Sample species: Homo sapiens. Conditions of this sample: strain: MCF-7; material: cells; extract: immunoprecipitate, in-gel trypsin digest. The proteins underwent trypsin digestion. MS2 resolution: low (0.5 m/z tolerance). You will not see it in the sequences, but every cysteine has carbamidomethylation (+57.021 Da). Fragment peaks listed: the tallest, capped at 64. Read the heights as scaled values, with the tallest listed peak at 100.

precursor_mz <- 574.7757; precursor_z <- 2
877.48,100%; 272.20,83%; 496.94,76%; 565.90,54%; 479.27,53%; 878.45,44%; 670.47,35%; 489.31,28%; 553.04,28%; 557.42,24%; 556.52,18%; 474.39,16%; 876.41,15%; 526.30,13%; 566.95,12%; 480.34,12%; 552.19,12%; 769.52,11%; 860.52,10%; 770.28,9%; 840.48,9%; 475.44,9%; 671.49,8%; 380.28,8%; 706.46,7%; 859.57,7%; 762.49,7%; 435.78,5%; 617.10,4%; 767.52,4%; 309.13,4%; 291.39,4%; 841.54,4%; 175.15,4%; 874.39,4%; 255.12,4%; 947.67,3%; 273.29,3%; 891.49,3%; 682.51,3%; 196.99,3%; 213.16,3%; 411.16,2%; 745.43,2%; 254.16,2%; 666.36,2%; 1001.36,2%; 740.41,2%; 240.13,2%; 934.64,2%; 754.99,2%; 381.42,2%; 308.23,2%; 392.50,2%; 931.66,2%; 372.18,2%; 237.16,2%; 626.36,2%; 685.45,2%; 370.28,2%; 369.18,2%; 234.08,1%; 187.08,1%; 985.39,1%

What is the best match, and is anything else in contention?
NGHAVPGEDPR
Certainty: secure

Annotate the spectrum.
175.15 -> y1, 254.16 -> y2-H2O, 272.20 -> y2, 291.39 -> b3-H2O, 309.13 -> b3, 380.28 -> b4, 381.42 -> b4 isotope, 479.27 -> b5, 480.34 -> b5 isotope, 489.31 -> y9++, 565.90 -> p-H2O++, 670.47 -> y6, 671.49 -> y6 isotope, 745.43 -> b8-NH3, 762.49 -> b8, 769.52 -> y7, 840.48 -> y8, 841.54 -> y8 isotope, 859.57 -> b9-H2O, 860.52 -> b9-NH3, 877.48 -> b9, 878.45 -> b9 isotope

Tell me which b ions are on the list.
b3, b4, b5, b8 and b9.

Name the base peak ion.
It is b9 at m/z 877.48: the first 9 residues (NGHAVPGED), charge 1+.